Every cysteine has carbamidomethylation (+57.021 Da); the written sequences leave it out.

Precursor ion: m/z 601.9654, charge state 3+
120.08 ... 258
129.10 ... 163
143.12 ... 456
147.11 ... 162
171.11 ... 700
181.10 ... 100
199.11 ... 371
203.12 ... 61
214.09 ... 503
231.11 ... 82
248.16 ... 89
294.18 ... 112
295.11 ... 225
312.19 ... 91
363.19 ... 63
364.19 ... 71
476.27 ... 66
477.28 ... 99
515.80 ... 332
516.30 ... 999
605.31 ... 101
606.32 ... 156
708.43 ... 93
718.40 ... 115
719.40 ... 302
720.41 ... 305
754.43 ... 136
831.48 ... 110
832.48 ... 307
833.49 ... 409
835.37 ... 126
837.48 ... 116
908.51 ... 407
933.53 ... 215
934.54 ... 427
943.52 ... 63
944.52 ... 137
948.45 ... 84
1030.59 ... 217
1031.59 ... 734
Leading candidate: IGQQGCIVIDNSSAWR (60%); SFKADM[Oxidation]KDFIESLEK (15%); another sequence or form (25%)
More than one peptide fits the precursor and some of the fragments.
Neutral mass: 1802.874 Da
Ions assigned, assuming the first: a(2) = 143.12, b(2) = 171.11, y(7) = 835.37, y(8) = 948.45

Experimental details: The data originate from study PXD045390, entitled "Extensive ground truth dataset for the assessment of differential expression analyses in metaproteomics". Digestion: trypsin. The measurements used Orbitrap Exploris 480 as the mass spectrometer and HCD for fragmentation.